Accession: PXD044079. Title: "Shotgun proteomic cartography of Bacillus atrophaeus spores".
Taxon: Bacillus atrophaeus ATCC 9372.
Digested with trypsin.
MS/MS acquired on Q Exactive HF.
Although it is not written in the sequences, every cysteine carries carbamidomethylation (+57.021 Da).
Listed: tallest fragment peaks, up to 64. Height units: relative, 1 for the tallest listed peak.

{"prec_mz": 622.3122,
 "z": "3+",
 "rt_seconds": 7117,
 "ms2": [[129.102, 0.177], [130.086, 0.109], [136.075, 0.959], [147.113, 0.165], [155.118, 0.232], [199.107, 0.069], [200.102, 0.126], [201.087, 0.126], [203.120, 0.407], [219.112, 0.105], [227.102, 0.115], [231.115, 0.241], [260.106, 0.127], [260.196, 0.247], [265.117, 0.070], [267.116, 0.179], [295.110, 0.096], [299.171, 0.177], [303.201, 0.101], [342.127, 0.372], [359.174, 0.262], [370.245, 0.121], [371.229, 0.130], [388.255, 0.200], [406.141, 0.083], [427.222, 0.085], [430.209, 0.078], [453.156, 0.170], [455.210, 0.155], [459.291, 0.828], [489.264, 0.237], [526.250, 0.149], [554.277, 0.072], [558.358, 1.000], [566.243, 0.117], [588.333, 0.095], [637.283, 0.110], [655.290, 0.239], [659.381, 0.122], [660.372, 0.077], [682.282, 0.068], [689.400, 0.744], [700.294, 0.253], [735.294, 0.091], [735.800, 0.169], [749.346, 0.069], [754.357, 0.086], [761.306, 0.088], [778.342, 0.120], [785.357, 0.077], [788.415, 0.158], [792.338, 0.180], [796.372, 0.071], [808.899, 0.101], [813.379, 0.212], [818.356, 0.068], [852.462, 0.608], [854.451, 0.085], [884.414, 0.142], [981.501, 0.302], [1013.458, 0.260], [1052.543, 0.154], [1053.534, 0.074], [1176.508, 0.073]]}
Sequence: VMQPEDLAEYMVAQLK 99%
Modifications: none
Formula: C82H133N19O26S2
Calculated monoisotopic mass: 1863.9111 Da
Precursor mass error: +2.0 ppm
Bonds covered: 12 of 15
Species: Bacillus atrophaeus
Precursor neutral mass: 1863.915 Da
Order not fixed by the main ion series: V1-M2, P4-D6
Marked peaks: {"558.358": "y5", "136.075": "Imm-Y", "459.291": "y4", "689.400": "y6", "852.462": "y7", "203.120": "a2", "342.127": "internal-PED", "981.501": "y8", "359.174": "b3", "1013.458": "b9", "700.294": "b6", "260.196": "y2", "231.115": "b2", "655.290": "internal-PEDLAE", "813.379": "b7", "388.255": "y3", "267.116": "internal-YM-CO", "129.102": "y1-H2O", "299.171": "internal-VAQ", "147.113": "y1", "455.210": "internal-PEDL", "1052.543": "y9", "526.250": "internal-PEDLA", "884.414": "b8", "371.229": "y3-NH3", "260.106": "internal-MQ", "200.102": "internal-AQ", "201.087": "internal-AE", "370.245": "y3-H2O", "227.102": "internal-PE", "130.086": "y1-NH3", "808.899": "y14-H2O 2+", "295.110": "internal-YM", "430.209": "internal-MVAQ", "199.107": "internal-PE-CO", "682.282": "b6-H2O"}